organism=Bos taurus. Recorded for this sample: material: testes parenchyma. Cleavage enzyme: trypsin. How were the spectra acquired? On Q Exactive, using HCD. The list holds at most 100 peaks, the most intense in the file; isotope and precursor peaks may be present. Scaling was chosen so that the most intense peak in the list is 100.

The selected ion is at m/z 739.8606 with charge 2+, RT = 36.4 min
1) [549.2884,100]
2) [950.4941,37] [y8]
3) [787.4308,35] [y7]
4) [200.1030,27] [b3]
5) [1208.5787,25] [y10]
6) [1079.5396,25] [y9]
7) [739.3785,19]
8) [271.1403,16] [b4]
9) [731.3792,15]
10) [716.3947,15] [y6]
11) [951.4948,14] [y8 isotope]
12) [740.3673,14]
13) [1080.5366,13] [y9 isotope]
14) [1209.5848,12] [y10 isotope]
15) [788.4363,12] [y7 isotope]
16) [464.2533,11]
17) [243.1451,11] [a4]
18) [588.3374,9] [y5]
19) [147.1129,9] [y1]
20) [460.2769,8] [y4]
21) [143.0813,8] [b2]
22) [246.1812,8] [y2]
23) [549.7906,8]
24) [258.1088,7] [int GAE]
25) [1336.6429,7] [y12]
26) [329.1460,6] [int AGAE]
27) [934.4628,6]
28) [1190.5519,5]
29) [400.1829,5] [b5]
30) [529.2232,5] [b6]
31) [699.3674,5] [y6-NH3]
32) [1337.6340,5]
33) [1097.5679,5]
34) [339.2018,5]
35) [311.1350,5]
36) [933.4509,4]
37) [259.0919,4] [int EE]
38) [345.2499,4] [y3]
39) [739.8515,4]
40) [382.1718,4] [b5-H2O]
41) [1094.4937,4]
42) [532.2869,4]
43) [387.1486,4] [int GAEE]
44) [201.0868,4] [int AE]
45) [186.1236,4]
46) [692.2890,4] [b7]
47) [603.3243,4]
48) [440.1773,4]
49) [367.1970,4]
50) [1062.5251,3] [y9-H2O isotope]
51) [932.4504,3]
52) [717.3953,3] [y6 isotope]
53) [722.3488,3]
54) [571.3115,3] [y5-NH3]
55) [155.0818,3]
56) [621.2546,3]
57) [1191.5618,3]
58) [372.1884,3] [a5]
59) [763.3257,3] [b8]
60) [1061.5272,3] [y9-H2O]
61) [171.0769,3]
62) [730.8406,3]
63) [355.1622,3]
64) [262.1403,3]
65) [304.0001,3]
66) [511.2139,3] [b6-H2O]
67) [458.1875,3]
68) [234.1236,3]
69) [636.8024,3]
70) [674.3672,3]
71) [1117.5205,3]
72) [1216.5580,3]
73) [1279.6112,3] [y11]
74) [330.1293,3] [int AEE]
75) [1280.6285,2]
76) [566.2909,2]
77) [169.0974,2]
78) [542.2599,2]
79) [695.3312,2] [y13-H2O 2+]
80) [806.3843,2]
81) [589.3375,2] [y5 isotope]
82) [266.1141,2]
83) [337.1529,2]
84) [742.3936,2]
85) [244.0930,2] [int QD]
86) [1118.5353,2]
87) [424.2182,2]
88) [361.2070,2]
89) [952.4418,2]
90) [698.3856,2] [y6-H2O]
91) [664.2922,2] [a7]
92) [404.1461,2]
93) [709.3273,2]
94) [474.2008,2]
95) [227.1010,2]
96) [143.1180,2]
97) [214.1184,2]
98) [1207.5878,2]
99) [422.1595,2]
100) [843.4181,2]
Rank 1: AAGAEEYAQQDVVK
Certainty: 0.99
Modified residues: none
Calculated mass: 1477.7049 Da
Source protein: 2',3'-cyclic-nucleotide 3'-phosphodiesterase (CNP, P06623)
Location: 241-254
Organism: Bos taurus
Observed mass: 1477.707 Da